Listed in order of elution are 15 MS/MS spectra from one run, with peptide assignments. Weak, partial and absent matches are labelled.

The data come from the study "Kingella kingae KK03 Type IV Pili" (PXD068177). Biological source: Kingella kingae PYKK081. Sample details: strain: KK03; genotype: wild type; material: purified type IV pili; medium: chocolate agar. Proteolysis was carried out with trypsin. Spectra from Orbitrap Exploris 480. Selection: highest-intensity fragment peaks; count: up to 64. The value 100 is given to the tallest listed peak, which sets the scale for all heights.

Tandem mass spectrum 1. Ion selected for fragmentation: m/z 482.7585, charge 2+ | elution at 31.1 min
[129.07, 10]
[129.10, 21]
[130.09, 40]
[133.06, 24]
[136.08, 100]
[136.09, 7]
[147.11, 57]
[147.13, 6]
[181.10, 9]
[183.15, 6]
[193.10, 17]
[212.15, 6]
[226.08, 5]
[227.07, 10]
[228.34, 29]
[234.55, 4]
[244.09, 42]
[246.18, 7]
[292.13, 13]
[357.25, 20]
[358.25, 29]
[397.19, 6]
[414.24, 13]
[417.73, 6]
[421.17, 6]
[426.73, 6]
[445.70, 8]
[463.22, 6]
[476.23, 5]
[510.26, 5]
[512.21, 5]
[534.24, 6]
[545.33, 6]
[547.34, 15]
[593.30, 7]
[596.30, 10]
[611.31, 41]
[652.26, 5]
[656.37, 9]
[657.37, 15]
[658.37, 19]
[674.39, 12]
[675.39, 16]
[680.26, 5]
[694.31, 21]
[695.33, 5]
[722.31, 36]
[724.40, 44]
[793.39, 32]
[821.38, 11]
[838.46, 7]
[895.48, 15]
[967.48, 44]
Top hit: AGYQSTPIK - 95%
Mods: none
Precursor neutral mass: 963.502 Da
Ions assigned: 129.07 [b2], 129.10 [y1-H2O], 130.09 [y1-NH3], 136.08 [imm(Y)], 147.11 [y1], 292.13 [b3], 357.25 [y3], 545.33 [y5], 656.37 [y6-NH3]

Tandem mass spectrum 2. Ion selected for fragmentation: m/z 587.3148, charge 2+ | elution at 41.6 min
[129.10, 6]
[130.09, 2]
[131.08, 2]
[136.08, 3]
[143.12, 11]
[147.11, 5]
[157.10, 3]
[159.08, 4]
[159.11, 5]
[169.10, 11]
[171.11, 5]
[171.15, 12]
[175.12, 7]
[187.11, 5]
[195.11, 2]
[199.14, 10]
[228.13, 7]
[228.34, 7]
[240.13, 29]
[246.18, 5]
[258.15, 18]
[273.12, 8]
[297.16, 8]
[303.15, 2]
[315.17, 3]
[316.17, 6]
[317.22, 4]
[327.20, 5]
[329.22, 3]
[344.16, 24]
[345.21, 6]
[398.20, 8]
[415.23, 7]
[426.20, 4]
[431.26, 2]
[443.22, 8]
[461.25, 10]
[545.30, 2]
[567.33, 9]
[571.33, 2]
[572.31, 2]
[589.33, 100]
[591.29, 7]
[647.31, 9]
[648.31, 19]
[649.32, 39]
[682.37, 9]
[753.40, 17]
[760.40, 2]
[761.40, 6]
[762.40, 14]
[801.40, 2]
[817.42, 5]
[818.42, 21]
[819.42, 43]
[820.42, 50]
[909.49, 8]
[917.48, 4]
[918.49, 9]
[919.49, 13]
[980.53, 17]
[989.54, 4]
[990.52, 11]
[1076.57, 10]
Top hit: VSAVGLGESQAR - 90%
Mods: none
Precursor neutral mass: 1172.615 Da
Ions assigned: 159.11 [a2], 169.10 [b2-H2O], 175.12 [y1], 187.11 [b2], 240.13 [b3-H2O], 258.15 [b3], 461.25 [y4], 647.31 [y6], 760.40 [y7], 817.42 [y8]

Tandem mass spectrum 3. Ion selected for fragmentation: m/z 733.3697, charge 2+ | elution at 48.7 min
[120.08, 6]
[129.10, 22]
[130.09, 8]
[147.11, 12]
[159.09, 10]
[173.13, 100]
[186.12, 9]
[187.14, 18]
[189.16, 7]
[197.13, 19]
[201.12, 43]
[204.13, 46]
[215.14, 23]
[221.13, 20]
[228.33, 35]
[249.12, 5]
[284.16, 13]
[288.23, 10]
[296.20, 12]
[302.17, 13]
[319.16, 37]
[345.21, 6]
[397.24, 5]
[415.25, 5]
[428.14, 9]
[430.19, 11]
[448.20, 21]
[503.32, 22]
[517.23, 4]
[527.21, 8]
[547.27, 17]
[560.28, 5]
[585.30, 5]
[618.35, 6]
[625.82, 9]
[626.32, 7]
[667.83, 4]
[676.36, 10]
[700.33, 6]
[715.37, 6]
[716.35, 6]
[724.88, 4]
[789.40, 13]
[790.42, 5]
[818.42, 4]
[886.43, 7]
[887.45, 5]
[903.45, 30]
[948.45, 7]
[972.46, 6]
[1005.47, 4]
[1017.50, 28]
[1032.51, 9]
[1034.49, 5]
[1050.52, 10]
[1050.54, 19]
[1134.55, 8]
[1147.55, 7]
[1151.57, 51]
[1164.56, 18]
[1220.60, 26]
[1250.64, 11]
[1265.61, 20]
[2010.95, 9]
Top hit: LSLFADAGSVWDGK - 90%
Mods: none
Precursor neutral mass: 1464.725 Da
Ions assigned: 120.08 [imm(F)], 129.10 [y1-H2O], 130.09 [y1-NH3], 147.11 [y1], 159.09 [imm(W)], 173.13 [a2], 186.12 [y2-H2O], 201.12 [b2], 204.13 [y2], 296.20 [b3-H2O], 319.16 [y3], 1005.47 [y10], 1265.61 [y12]
Likely interfering peptide: ITVTFNNKVEDGK, charge 2, m/z 732.89; its peaks: 215.14 [b2], 415.25 [b4], 448.20 [y4], 547.27 [y5], 903.45 [y8], 1050.52 [y9], 1151.57 [y10], 1250.64 [y11]

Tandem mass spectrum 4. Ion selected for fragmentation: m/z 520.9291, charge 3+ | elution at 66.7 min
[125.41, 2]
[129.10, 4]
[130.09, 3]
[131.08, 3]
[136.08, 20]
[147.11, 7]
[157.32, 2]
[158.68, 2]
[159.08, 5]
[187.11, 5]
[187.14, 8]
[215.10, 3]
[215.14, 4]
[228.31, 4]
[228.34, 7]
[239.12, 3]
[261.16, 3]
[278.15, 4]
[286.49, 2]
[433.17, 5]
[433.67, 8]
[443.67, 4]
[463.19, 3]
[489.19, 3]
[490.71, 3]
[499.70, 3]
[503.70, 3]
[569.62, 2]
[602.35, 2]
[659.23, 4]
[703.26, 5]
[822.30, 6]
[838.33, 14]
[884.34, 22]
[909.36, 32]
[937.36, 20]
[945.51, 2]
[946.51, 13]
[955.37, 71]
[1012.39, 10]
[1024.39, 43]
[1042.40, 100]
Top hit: VDYTHPGITAIDMK - 90%
Mods: none
Precursor neutral mass: 1559.765 Da
Ions assigned: 129.10 [y1-H2O], 130.09 [y1-NH3], 136.08 [imm(Y)], 147.11 [y1], 187.11 [a2], 215.10 [b2], 278.15 [y2], 945.51 [y9]

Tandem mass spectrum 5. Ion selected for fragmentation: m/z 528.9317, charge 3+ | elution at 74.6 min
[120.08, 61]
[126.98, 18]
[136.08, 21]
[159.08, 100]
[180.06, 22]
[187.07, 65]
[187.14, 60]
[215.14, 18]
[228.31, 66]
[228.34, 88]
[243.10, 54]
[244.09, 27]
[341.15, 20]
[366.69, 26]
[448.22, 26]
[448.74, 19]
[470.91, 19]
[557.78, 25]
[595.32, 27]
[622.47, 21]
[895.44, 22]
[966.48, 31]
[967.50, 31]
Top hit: DAATIFAYHYVSAR - 90%
Mods: none
Precursor neutral mass: 1583.773 Da
Ions assigned: 120.08 [imm(F)], 136.08 [imm(Y)], 159.08 [a2], 187.07 [b2], 187.14 [int TI-CO], 215.14 [int TI], 341.15 [b4-H2O], 366.69 [y6^2], 448.22 [y7^2], 595.32 [y5], 895.44 [y7], 966.48 [y8]

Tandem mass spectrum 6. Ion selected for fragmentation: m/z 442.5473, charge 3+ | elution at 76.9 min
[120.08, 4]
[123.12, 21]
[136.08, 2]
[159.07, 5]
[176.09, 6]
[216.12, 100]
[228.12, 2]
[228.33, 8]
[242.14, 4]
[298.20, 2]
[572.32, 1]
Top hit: DGFYDGVIFHR - 60%
Precursor neutral mass: 1324.620 Da
Ions assigned: 120.08 [imm(F)], 136.08 [imm(Y)], 572.32 [y4]

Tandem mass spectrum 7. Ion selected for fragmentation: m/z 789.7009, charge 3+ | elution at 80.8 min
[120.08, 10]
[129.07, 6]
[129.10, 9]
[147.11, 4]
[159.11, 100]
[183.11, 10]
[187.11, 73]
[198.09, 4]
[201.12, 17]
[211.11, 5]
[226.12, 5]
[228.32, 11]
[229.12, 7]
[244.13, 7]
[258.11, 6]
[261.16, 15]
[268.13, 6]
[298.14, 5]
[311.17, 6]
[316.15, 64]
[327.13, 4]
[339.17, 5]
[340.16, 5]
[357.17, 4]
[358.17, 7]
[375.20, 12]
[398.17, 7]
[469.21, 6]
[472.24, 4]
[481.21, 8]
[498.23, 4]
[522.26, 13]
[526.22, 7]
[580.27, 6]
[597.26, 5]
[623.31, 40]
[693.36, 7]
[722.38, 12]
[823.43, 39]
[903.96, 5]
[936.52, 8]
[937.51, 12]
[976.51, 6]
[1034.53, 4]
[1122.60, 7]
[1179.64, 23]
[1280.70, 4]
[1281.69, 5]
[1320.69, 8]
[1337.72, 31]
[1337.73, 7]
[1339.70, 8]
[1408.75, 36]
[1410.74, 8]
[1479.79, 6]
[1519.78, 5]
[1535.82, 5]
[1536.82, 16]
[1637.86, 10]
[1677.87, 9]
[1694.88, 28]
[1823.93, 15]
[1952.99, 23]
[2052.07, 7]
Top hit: ADNDADLNQAFASGGNIIVSSC[Carbamidomethyl]K - 60%
Precursor neutral mass: 2366.081 Da
Ions assigned: 120.08 [imm(F)], 129.10 [y1-H2O], 147.11 [y1], 481.21 [y4], 580.27 [y5], 693.36 [y6], 1034.53 [y10]

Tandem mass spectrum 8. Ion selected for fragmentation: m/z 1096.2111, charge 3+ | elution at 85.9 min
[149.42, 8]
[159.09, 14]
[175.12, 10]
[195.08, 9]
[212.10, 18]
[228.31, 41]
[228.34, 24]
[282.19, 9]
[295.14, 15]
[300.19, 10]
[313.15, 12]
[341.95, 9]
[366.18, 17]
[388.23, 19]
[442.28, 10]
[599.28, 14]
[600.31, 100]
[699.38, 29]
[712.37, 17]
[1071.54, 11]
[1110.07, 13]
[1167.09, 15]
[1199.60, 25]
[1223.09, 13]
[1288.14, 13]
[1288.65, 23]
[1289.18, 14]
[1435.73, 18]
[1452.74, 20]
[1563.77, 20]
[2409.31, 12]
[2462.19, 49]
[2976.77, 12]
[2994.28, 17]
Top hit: NPTASGALIEDGENLLQQHVEEEIVPDNVR - 90%
Mods: none
Precursor neutral mass: 3285.611 Da
Ions assigned: 175.12 [y1], 195.08 [b2-NH3], 212.10 [b2], 295.14 [b3-H2O], 313.15 [b3], 366.18 [b4-H2O], 388.23 [y3], 599.28 [b7], 600.31 [y5], 699.38 [y6], 712.37 [b8], 1167.09 [y20^2], 1199.60 [y10], 1223.09 [y21-NH3^2], 1288.14 [y22^2], 1288.65 [y22^2 13C], 1435.73 [y12], 1563.77 [y13], 2462.19 [y21]

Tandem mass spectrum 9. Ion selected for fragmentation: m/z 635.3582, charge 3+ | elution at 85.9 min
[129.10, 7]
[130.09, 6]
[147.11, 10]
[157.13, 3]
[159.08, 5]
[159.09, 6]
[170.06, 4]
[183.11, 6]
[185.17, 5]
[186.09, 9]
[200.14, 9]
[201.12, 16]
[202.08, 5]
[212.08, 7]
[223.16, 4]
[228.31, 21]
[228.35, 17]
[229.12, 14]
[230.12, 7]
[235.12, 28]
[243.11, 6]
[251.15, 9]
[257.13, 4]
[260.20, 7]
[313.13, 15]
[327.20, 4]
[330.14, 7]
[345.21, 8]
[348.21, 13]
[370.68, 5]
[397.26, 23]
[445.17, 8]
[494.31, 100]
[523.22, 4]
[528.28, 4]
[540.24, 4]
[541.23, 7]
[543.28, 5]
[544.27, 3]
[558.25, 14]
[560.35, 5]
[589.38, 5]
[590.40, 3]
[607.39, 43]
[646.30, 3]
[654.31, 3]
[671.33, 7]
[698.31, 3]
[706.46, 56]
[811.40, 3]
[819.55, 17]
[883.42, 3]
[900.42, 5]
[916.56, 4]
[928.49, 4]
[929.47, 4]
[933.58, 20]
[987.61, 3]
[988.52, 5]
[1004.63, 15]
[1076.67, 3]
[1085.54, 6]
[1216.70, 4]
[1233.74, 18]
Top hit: LDSNQISAAANLVLPHIK - 99%
Mods: none
Precursor neutral mass: 1903.053 Da
Ions assigned: 129.10 [y1-H2O], 130.09 [y1-NH3], 147.11 [y1], 159.08 [int SA], 186.09 [int AN], 201.12 [a2], 202.08 [int SN], 223.16 [int HI-CO], 229.12 [b2], 230.12 [int SAA], 235.12 [int PH], 243.11 [int NQ], 251.15 [int HI], 257.13 [int AAN], 260.20 [y2], 327.20 [int NLV], 330.14 [int SNQ], 348.21 [int LPH], 397.26 [y3], 445.17 [int DSNQ], 494.31 [y4], 540.24 [b5-H2O], 541.23 [b5-NH3], 558.25 [b5], 607.39 [y5], 654.31 [b6-NH3], 671.33 [b6], 706.46 [y6], 811.40 [b8-H2O], 819.55 [y7], 883.42 [b9-NH3], 916.56 [y8-NH3], 933.58 [y8], 1004.63 [y9], 1216.70 [y12-NH3], 1233.74 [y12]

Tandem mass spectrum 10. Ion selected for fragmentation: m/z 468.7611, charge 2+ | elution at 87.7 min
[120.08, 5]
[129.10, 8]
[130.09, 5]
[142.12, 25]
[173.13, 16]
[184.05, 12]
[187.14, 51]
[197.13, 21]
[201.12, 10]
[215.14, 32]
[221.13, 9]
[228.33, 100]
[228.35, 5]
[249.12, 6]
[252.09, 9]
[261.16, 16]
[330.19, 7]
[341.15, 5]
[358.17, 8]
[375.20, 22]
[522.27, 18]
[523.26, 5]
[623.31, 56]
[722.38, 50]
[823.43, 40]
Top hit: ITVTFNNK - 99%
Mods: none
Precursor neutral mass: 935.508 Da
Ions assigned: 120.08 [imm(F)], 129.10 [y1-H2O], 130.09 [y1-NH3], 173.13 [int TV-CO], 187.14 [a2], 197.13 [b2-H2O], 201.12 [int TV], 215.14 [b2], 221.13 [int TF-CO], 249.12 [int TF], 261.16 [y2], 358.17 [y3-NH3], 375.20 [y3], 522.27 [y4], 623.31 [y5], 722.38 [y6], 823.43 [y7]

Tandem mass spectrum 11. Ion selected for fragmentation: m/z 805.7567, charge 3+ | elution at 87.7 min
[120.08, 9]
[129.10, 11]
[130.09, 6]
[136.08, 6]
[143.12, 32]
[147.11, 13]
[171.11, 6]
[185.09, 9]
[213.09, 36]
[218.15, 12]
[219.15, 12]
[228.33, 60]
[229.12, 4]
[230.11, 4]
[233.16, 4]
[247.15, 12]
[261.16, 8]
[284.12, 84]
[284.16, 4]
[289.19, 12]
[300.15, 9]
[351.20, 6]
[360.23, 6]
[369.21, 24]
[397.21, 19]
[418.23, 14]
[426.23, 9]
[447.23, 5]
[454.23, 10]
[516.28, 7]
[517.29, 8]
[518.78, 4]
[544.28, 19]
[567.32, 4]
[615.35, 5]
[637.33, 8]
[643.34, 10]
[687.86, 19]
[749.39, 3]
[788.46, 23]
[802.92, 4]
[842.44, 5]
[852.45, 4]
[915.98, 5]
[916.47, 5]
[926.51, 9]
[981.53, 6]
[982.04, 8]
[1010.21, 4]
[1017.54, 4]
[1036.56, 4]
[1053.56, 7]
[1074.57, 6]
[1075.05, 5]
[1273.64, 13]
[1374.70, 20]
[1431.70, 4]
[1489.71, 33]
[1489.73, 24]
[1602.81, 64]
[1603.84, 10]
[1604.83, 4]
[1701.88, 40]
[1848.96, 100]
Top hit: GLPDAIFVIDTGYQHGTLVEAAK - 99%
Mods: none
Precursor neutral mass: 2414.248 Da
Ions assigned: 120.08 [imm(F)], 129.10 [y1-H2O], 130.09 [y1-NH3], 136.08 [imm(Y)], 143.12 [a2], 147.11 [y1], 171.11 [b2], 185.09 [int PD-CO], 213.09 [int PD], 218.15 [y2], 219.15 [int FV-CO], 229.12 [int ID], 233.16 [int IF-CO], 247.15 [int FV], 261.16 [int IF], 284.12 [int PDA], 289.19 [y3], 360.23 [int IFV], 397.21 [int LPDA], 418.23 [y4], 426.23 [a5], 447.23 [int DAIF], 454.23 [b5], 517.29 [y5], 518.78 [y10-NH3^2], 544.28 [int PDAIF], 567.32 [b6], 637.33 [y12^2], 643.34 [int PDAIFV], 687.86 [y13^2], 788.46 [y8], 842.44 [y16-H2O^2], 915.98 [y17-H2O^2], 916.47 [y17-NH3^2], 981.53 [y18^2], 982.04 [y18^2 13C], 1036.56 [y10-NH3], 1053.56 [y10], 1074.57 [y20^2], 1273.64 [y12], 1374.70 [y13], 1489.73 [y14], 1602.81 [y15], 1701.88 [y16], 1848.96 [y17]

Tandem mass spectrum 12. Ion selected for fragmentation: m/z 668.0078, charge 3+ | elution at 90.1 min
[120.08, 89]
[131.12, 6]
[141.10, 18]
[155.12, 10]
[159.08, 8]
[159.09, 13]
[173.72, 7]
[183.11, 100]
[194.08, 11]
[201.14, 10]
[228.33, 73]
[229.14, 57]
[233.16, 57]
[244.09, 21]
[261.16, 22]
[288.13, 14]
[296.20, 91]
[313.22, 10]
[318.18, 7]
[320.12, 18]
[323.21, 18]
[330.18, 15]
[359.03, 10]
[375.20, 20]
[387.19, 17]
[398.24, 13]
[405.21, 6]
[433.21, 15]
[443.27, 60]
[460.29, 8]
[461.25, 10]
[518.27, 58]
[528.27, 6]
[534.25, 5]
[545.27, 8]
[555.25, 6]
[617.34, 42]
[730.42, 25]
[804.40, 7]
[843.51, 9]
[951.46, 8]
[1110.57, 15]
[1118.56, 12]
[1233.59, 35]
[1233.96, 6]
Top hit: DAGLSASDIDDVILVGGQTR - 90%
Mods: none
Precursor neutral mass: 2001.002 Da
Ions assigned: 159.08 [a2], 244.09 [b3], 461.25 [y4], 518.27 [y5], 617.34 [y6], 730.42 [y7], 843.51 [y8]

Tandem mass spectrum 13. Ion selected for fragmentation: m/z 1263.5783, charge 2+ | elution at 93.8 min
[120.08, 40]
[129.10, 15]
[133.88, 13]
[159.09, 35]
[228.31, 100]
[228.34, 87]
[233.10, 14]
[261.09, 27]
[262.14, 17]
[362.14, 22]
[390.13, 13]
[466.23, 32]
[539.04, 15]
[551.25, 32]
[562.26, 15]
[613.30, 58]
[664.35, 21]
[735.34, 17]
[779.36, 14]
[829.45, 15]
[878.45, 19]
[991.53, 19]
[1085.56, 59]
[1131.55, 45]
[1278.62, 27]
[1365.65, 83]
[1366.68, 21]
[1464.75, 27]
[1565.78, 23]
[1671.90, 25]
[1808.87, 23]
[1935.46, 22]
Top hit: METVEQNETVSFGSNFLFGFDK - 90%
Mods: none
Precursor neutral mass: 2525.142 Da
Ions assigned: 120.08 [imm(F)], 129.10 [y1-H2O], 233.10 [a2], 261.09 [b2], 262.14 [y2], 362.14 [b3], 466.23 [y4], 613.30 [y5], 1131.55 [y10], 1278.62 [y11], 1365.65 [y12], 1565.78 [y14], 1808.87 [y16]

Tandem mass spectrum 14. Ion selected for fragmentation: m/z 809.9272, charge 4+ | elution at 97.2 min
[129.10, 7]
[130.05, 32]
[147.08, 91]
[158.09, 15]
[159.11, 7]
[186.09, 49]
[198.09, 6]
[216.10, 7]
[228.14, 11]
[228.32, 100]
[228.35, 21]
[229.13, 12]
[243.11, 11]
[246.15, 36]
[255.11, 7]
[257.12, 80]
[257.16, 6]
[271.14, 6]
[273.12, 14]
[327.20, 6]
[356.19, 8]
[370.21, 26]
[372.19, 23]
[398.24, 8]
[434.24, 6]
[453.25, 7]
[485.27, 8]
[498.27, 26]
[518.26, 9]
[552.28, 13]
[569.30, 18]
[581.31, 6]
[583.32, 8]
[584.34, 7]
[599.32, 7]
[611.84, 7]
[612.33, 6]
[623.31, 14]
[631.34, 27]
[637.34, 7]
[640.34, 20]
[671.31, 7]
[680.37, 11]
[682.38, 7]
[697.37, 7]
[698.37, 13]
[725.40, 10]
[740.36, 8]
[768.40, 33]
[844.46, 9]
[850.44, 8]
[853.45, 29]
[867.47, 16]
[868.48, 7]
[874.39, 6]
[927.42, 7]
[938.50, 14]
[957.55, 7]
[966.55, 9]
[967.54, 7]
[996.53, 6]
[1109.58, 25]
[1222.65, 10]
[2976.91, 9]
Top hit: NAAIGAAAGAVAGNLLGGDTGSTLGGAALGGVIGSQVQ - 90%
Mods: none
Precursor neutral mass: 3235.680 Da
Ions assigned: 130.05 [y1-NH3], 147.08 [y1], 158.09 [a2], 186.09 [b2], 198.09 [int SQ-H2O], 216.10 [int SQ], 228.14 [y2-H2O], 229.13 [a3], 243.11 [int AGN], 246.15 [y2], 255.11 [int GSQ-H2O], 257.12 [b3], 271.14 [int GAAA], 273.12 [int GSQ], 327.20 [int LGGV], 356.19 [y3-H2O], 370.21 [b4], 372.19 [int GSQV], 398.24 [int GNLL], 498.27 [b6], 518.26 [y5], 552.28 [b7-NH3], 569.30 [b7], 623.31 [b8-NH3], 631.34 [y6], 640.34 [b8], 697.37 [b9], 768.40 [b10], 844.46 [y9], 850.44 [b11-NH3], 867.47 [b11], 938.50 [b12], 957.55 [y10], 1109.58 [b14], 1222.65 [b15]

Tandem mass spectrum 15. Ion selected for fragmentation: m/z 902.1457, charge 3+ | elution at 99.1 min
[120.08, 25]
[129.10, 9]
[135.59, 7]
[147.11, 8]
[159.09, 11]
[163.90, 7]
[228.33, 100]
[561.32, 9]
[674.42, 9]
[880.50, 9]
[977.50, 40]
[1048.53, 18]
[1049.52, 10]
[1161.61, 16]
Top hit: TNHILSTLSSFLGTALAGMDLDSLVK - 90%
Mods: none
Precursor neutral mass: 2703.415 Da
Ions assigned: 120.08 [imm(F)], 129.10 [y1-H2O], 147.11 [y1], 561.32 [y5], 674.42 [y6], 880.50 [b8], 977.50 [y9], 1048.53 [y10], 1161.61 [y11]